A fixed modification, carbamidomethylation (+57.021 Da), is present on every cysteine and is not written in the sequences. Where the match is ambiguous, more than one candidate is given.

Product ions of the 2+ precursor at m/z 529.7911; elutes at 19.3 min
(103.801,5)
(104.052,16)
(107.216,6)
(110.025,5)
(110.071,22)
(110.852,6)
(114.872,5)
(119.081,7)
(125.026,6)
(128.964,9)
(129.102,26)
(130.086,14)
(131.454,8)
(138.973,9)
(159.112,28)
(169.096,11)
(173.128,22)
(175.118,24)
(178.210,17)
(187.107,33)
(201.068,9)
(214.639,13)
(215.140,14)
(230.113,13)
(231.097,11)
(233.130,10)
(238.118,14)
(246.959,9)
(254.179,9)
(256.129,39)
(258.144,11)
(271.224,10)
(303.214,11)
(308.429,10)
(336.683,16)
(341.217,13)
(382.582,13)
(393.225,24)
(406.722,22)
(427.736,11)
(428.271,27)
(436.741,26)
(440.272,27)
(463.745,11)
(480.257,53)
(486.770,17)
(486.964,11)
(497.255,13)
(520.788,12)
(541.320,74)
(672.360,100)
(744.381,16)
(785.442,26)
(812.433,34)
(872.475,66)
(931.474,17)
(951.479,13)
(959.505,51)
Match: VSSLMTHRK (0.99)
Theoretical neutral mass: 1057.5702 Da
Precursor mass error: -2.5 ppm
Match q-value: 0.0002
Protein's organism: Flavobacterium johnsoniae
Neutral mass: 1057.568 Da
Assignments: 104.052 (imm. M); 110.071 (imm. H); 129.102 (y1-H2O); 130.086 (y1-NH3); 159.112 (a2); 169.096 (b2-H2O); 187.107 (b2); 256.129 (b3-H2O); 303.214 (y2); 336.683 (y5++); 393.225 (y6++); 427.736 (y7-H2O++); 436.741 (y7++); 440.272 (y3); 480.257 (y8++); 520.788 (prec-H2O++); 541.320 (y4); 672.360 (y5); 785.442 (y6); 872.475 (y7); 959.505 (y8)

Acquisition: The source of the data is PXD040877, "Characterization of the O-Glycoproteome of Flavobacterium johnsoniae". The sample was obtained from Flavobacterium johnsoniae UW101. Experimental condition: strain: UW101; extract: SDS-PAGE gel bands, trypsin digest. For digestion, trypsin was used. The measurements were made on Orbitrap Fusion Lumos.